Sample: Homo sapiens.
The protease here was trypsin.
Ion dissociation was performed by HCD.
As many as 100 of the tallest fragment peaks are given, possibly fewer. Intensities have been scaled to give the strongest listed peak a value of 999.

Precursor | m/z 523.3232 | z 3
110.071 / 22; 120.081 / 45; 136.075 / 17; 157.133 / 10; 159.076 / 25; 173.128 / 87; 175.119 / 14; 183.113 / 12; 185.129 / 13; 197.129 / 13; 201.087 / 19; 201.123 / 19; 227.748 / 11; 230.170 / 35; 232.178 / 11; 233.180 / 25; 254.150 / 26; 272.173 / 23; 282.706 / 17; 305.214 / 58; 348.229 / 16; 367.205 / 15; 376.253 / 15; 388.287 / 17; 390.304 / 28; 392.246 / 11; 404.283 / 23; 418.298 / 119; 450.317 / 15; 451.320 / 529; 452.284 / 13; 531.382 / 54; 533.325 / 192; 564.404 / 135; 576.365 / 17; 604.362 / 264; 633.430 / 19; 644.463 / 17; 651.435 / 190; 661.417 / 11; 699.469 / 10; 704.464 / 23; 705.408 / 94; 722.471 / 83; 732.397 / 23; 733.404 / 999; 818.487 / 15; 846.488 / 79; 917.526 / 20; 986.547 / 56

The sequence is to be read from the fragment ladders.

The 3+ precursor at m/z 523.3232 corresponds to a neutral mass of 1566.948 Da.

With water plus a proton (19.018) as the starting point, the y ladder from the C-terminus reads:
y1 451.320: +432.302 = K(+304.21)
y2 564.404: +113.084 = L/I
y3 651.435: +87.031 = S
y4 722.471: +71.036 = A
The whole peptide (MH+) lies 845.48 above the last y ion, matching an open gap

With a proton (1.007) as the starting point, the b ladder from the N-terminus reads:
b1 418.298: +417.291 = L/I with the terminal +304.21
b2 533.325: +115.027 = D
b3 604.362: +71.037 = A
b4 733.404: +129.042 = E
b5 846.488: +113.084 = L/I
b6 917.526: +71.038 = A
Between the last b ion and the whole peptide (MH+ - H2O): 632.42 = an open gap

Peptide: [TMTpro]-IDAEIASLK[TMTpro] | calculated mass: 1566.948 Da. The mass differences alone cannot distinguish L from I.

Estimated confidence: 99%
Interpreted peaks:
451.32: y1
564.40: y2
282.71: y2^2+
651.44: y3
722.47: y4
418.30: b1
533.33: b2
604.36: b3
733.40: b4
846.49: b5
917.53: b6
633.43: y3-18
704.46: y4-18
986.55: b7-18
390.30: a1
576.37: a3
705.41: a4
157.13: internal IA-28
159.08: internal AS
173.13: internal SL-28
183.11: internal SL-18
185.13: internal IA
201.09: internal AE
201.12: internal SL
305.21: cleaved tag